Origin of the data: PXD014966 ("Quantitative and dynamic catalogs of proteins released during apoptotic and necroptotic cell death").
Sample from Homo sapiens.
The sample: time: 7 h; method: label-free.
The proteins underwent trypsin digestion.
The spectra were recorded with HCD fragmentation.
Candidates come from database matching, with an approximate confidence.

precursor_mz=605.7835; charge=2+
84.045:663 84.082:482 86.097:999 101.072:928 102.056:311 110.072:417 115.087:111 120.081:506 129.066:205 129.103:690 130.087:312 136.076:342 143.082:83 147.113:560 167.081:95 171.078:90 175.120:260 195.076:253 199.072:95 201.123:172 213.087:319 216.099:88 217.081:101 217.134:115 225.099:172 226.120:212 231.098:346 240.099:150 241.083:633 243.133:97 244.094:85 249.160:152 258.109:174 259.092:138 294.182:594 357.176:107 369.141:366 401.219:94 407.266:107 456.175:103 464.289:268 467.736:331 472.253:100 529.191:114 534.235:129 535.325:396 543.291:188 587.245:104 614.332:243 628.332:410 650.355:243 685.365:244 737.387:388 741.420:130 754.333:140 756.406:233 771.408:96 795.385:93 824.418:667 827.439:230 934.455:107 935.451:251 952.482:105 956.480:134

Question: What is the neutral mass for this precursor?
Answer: Computed: 1209.552 Da. Method: (m/z − 1.00728) × 2.

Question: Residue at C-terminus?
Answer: Lysine, symbol K.

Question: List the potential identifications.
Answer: EEQSSDAGLFK (confidence 99%)

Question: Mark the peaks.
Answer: imm(E-H2O) (84.045); imm(K-NH3) (84.082); imm(L/I) (86.097); imm(Q) (101.072); a1 (102.056); imm(F) (120.081); internal-AG (129.066); y1-H2O (129.103); y1-NH3 (130.087); y1 (147.113); internal-QS (216.099); a2 (231.098); internal-EQ-H2O (240.099); b2-H2O (241.083); internal-DAG (244.094); internal-EQ (258.109); b2 (259.092); y2 (294.182); internal-DAGL (357.176); b3-H2O (369.141); y3 (407.266); b4-H2O (456.175); y4 (464.289); y9-H2O 2+ (467.736); y5 (535.325); y6 (650.355); y7 (737.387); y8 (824.418); y9-NH3 (935.451); y9 (952.482)
Probably co-isolated: AALEAAAAAAPER (2+), giving b2 (143.082); y1 (175.120); y3 (401.219); y4 (472.253); y5 (543.291); y6 (614.332); y7 (685.365); y8 (756.406); y9 (827.439); y10 (956.480)